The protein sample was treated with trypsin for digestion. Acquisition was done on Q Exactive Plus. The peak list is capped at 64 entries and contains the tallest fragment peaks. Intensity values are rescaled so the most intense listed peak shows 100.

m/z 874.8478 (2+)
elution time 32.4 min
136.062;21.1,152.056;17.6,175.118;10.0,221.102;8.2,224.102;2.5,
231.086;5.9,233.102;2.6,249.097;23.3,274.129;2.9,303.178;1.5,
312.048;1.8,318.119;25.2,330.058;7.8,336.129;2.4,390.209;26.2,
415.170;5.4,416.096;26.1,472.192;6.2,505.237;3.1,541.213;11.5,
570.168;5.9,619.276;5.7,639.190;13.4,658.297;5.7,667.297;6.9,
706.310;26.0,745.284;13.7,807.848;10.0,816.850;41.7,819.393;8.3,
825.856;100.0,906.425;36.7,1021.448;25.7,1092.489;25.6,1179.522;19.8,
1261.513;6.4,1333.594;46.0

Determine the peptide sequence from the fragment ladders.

The precursor sits at m/z 874.8478 with charge 2+, so the neutral mass is 1747.681 Da.

Stepping through the y ions from the C-terminus, beginning from water plus a proton (19.018):
y1 175.118: +156.100 = R
y2 303.178: +128.060 = Q
y3 390.209: +87.031 = S
y4 505.237: +115.028 = D
y5 619.276: +114.039 = N
y6 706.310: +87.034 = S
y7 819.393: +113.083 = L/I
y8 906.425: +87.032 = S
y9 1021.448: +115.023 = D
y10 1092.489: +71.041 = A
y11 1179.522: +87.033 = S
y13 1333.594: +154.072 = a gap that fits G + P (order open)
Beyond the last y ion, up to the whole peptide (MH+): 415.09 = a gap (residues unknown)

The b-ion series, read from the N-terminus, with a start of 1.007 (one proton):
b2 249.097: +248.090 = a gap that fits M(+15.99) + T (order open)
b3 416.096: +166.999 = S(+79.97)
b5 570.168: +154.072 = a gap that fits G + P (order open)

That gives [gap 248.090]S(ph)[gap 154.072]SADSLSNDSQR; these steps do not settle the rest. L is written for L/I.

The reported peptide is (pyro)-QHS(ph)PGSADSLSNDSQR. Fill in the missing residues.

(pyro)-QH accounts for the 248.090 gap (calc. 248.091).
PG accounts for the 154.072 gap (calc. 154.074).
Whole peptide: calculated 1747.680 Da, measured 1747.681.

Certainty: 99%
Fragment matches: y1 at 175.118, a2 at 221.102, b2-H2O at 231.086, b2 at 249.097, y2 at 303.178, b3-H3PO4 at 318.119, y3 at 390.209, b4-H3PO4 at 415.170, b3 at 416.096, b5-H3PO4 at 472.192, y4 at 505.237, b5 at 570.168, y5 at 619.276, b6-H2O at 639.190, y13-H2O++ at 658.297, y13++ at 667.297, y6 at 706.310, b8-H3PO4 at 745.284, y7 at 819.393, precursor-H3PO4++ at 825.856, y8 at 906.425, y9 at 1021.448, y10 at 1092.489, y11 at 1179.522, b13-H3PO4 at 1261.513, y13 at 1333.594